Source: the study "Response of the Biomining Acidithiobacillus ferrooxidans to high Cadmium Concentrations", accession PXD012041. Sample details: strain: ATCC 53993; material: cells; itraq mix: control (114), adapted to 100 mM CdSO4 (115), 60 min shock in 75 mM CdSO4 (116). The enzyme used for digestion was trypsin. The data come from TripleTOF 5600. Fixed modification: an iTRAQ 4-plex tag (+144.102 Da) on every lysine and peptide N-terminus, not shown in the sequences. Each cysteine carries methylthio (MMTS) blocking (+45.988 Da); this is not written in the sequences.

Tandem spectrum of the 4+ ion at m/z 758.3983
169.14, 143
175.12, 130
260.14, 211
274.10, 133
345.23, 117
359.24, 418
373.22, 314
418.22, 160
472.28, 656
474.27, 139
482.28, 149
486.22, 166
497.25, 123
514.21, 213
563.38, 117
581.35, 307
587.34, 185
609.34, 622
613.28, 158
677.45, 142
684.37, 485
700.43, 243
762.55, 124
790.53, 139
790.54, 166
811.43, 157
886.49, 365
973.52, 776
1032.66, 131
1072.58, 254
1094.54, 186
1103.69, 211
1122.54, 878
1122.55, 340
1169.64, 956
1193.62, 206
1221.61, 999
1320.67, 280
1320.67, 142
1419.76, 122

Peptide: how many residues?
Length: 27 residues.

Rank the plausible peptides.
DIVHPETGEVVVQANEPVSGELLDALR (confidence 99%)

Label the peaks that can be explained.
m/z 175.12: y1
m/z 260.14: b1
m/z 274.10: SGE internal
m/z 345.23: a2
m/z 359.24: y3
m/z 373.22: b2
m/z 418.22: b6^2
m/z 472.28: b3
m/z 474.27: y4
m/z 497.25: b8^2
m/z 514.21: PETGE internal
m/z 581.35: a4
m/z 587.34: y5
m/z 609.34: b4
m/z 613.28: PETGEV internal
m/z 700.43: y6
m/z 886.49: y8
m/z 973.52: y9
m/z 1072.58: y10
m/z 1122.55: b9
m/z 1169.64: y11
m/z 1193.62: a10
m/z 1221.61: b10
m/z 1320.67: b11
m/z 1419.76: b12

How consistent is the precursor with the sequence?
The error is -5.0 ppm relative to the theoretical m/z of 758.4021.

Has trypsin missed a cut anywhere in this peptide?
No missed cleavages.

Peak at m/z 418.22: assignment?
m/z: 418.22 | Ion: b6^2 | Description: the first 6 residues (DIVHPE), charge 2+

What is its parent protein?
DNA-directed RNA polymerase subunit beta (rpoB, B5ELX2), residues 309 to 335.